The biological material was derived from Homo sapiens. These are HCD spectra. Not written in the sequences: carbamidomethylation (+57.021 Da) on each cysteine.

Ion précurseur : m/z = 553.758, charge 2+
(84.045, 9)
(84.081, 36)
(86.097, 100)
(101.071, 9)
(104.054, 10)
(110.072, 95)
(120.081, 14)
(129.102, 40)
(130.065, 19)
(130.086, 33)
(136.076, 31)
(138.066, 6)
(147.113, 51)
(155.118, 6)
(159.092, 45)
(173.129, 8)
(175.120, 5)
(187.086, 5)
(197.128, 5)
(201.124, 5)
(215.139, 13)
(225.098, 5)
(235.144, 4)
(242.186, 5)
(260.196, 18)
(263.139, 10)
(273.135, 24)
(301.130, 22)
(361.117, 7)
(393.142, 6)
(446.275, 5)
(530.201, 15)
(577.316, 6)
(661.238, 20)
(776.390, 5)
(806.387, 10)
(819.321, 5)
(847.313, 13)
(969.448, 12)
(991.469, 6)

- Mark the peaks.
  {"86.097": "immonium L/I", "110.072": "immonium H", "147.113": "y1", "159.092": "immonium W", "129.102": "y1-H2O", "84.081": "immonium K-NH3", "130.086": "y1-NH3", "136.076": "immonium Y", "273.135": "a2", "301.130": "b2", "661.238": "b5", "260.196": "y2", "530.201": "b4", "847.313": "b6", "969.448": "y7", "806.387": "y6", "104.054": "immonium M", "361.117": "internal-NDM", "577.316": "y4", "393.142": "internal-YND", "446.275": "y3", "819.321": "a6", "242.186": "y2-H2O"}

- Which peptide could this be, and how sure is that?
  HYNDMWLK 99%

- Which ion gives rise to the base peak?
  That peak, m/z 86.097, is immonium L/I: the immonium ion of leucine or isoleucine.

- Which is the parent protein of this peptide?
  Protein polybromo-1 (PBRM1, Q86U86), residues 1152 to 1159.